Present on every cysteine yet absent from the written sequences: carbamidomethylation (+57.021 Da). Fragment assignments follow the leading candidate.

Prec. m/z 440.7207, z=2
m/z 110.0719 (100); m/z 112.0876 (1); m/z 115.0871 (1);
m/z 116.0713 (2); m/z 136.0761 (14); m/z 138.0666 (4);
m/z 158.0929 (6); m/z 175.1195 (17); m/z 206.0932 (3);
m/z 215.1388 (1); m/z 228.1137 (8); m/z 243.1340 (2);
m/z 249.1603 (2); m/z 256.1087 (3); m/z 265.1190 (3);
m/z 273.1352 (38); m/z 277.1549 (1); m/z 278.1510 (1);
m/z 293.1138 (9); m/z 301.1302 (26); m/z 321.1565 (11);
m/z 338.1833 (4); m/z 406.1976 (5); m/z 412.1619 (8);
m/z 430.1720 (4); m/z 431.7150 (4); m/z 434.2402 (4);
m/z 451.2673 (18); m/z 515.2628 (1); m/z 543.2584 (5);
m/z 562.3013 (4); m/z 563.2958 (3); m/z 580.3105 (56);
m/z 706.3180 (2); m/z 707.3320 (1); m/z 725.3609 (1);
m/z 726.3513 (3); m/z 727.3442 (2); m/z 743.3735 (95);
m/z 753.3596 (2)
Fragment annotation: {"y1 +R": 175.1195, "y2 +Y": 338.1833, "y3 +L": 451.2673, "y4 +E": 580.3105, "y5 +Y": 743.3735, "b2 +HY": 301.1302, "b3 +E": 430.1720, "b4 +L": 543.2584, "b5 +Y": 706.3180, "y1-NH3": 158.0929, "y2-NH3": 321.1565, "y3-NH3": 434.2402, "y4-H2O": 562.3013, "y5-H2O": 725.3609, "y5-NH3": 726.3513, "b3-H2O": 412.1619, "a2": 273.1352, "a4": 515.2628, "parent-H2O++": 431.7150, "internal EL-CO": 215.1388, "internal EL": 243.1340, "internal LY-CO": 249.1603, "internal YE-CO": 265.1190, "internal LY": 277.1549, "internal YE": 293.1138, "internal YEL": 406.1976, "immonium H": 110.0719, "immonium R-NH3": 112.0876, "immonium Y": 136.0761}
Best hit: HYELYR
Conf.: confident
Also possible: none
Elemental formula: C41H57N11O11
Explained intensity: 94%
Neutral mass: 879.427 Da

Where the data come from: This one is from Homo sapiens. Proteins were cut into peptides with trypsin. Peptides were fragmented with HCD.